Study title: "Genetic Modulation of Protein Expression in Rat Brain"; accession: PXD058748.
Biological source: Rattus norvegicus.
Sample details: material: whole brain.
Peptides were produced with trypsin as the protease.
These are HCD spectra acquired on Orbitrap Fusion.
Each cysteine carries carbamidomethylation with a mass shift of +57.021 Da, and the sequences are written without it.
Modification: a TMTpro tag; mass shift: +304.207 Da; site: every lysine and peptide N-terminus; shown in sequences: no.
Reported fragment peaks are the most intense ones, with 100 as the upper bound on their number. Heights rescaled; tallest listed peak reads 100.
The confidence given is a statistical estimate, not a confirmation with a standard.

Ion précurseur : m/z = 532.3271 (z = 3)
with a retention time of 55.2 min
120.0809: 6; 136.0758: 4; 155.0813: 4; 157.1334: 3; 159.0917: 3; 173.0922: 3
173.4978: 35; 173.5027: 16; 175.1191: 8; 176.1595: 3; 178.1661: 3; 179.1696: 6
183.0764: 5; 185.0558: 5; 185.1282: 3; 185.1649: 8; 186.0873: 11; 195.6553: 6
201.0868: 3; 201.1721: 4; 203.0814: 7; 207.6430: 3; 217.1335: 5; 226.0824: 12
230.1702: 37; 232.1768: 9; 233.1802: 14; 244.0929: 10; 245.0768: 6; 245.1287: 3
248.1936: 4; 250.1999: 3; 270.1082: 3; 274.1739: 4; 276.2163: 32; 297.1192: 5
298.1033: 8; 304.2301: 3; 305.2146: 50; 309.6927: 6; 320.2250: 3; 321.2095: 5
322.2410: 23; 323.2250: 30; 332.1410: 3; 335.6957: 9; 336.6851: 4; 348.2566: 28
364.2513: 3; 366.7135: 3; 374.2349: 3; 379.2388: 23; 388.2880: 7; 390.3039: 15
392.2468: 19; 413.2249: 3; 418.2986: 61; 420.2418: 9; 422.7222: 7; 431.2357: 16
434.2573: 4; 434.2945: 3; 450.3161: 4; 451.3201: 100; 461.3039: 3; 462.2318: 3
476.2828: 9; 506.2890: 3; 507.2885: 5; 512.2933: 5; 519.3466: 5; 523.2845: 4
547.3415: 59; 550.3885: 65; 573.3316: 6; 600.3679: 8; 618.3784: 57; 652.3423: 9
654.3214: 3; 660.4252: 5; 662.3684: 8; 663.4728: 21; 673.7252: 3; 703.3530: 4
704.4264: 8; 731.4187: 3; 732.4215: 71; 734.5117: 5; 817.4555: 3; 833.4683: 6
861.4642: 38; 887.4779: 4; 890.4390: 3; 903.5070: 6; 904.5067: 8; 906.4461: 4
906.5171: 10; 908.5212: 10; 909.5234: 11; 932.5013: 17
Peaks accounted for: y1 (451.3201), y2 (550.3885), y3 (663.4728), y4 (734.5117), b1 (418.2986), b2 (547.3415), b3 (618.3784), b4 (732.4215), b5 (861.4642), b6 (932.5013), y1-17 (434.2945), b3-18 (600.3679), a1 (390.3039), a2 (519.3466), a4 (704.4264), a5 (833.4683), a6 (904.5067), AL-28 internal (157.1334), EA-28 internal (173.0922), EA-18 internal (183.0764), AL internal (185.1282), AN internal (186.0873), EA internal (201.0868), NE-18 internal (226.0824), NE internal (244.0929), cleaved tag (305.2146)
Top candidate: IEANEALVK
Est. probability: 0.99
Next best: none in contention
Modified residues: only the fixed ones
Theoretical neutral mass: 1593.9587 Da
Precursor mass error: +0.5 ppm
Share of listed intensity explained: 53%
Bond coverage: 8 of 8
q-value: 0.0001
Measured neutral mass: 1593.959 Da
Order not fixed by the main ion series: none